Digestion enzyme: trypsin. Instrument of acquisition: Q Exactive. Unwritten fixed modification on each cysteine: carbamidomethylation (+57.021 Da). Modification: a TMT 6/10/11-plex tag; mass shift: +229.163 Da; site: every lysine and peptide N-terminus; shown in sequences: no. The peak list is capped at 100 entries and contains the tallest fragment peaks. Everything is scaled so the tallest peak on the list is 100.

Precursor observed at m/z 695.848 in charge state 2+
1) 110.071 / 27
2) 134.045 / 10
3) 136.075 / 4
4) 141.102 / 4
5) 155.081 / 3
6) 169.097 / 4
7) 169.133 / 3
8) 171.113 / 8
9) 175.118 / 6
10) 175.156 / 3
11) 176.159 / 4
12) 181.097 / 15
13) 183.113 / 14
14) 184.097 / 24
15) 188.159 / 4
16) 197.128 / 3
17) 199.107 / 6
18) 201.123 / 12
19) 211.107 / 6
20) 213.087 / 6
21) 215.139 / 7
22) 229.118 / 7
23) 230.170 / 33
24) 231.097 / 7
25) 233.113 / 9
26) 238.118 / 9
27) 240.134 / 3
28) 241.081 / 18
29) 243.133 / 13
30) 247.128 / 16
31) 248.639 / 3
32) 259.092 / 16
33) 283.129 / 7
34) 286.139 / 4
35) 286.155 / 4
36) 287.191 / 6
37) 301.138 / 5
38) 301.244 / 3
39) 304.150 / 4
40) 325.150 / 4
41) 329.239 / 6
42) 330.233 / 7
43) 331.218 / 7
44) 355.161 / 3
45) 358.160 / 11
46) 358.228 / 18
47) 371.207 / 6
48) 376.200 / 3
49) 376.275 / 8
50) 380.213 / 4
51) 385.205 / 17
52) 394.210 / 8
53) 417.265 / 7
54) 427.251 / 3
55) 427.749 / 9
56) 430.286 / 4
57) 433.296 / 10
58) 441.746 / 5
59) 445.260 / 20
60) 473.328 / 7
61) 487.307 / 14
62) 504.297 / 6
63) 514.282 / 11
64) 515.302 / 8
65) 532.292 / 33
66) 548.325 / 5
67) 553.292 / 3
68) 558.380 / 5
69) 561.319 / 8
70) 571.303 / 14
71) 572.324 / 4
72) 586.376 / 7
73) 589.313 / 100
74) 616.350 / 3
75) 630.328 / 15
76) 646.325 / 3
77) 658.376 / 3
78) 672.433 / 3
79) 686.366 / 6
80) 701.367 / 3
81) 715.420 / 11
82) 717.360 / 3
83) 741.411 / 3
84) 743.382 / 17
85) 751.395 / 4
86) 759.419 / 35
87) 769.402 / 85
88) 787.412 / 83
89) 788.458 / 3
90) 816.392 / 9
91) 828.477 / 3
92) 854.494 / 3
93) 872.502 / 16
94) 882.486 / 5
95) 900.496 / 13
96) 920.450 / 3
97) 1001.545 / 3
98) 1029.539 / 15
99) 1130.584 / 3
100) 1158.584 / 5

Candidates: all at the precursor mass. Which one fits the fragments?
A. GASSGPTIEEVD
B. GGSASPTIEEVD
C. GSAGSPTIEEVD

A

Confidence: 99%
Interpreted peaks: 134.045 -> y1+, 155.081 -> internal-GP, 171.113 -> internal-PT-CO, 181.097 -> internal-PT-H2O, 197.128 -> internal-TI-H2O, 199.107 -> internal-PT, 201.123 -> internal-EV-CO, 211.107 -> internal-EV-H2O, 215.139 -> internal-TI, 229.118 -> internal-EV, 230.170 -> tag ion, 231.097 -> internal-EE-CO, 233.113 -> y2+, 241.081 -> internal-EE-H2O, 243.133 -> internal-IE, 259.092 -> internal-EE, 287.191 -> b1+, 330.233 -> a2+, 358.160 -> internal-EEV, 358.228 -> b2+, 417.265 -> a3+, 427.251 -> b3-H2O+, 445.260 -> b3+, 504.297 -> a4+, 514.282 -> b4-H2O+, 532.292 -> b4+, 561.319 -> a5+, 571.303 -> b5-H2O+, 589.313 -> b5+, 686.366 -> b6+, 759.419 -> a7+, 769.402 -> b7-H2O+, 787.412 -> b7+, 872.502 -> a8+, 882.486 -> b8-H2O+, 900.496 -> b8+, 1001.545 -> a9+, 1029.539 -> b9+, 1130.584 -> a10+, 1158.584 -> b10+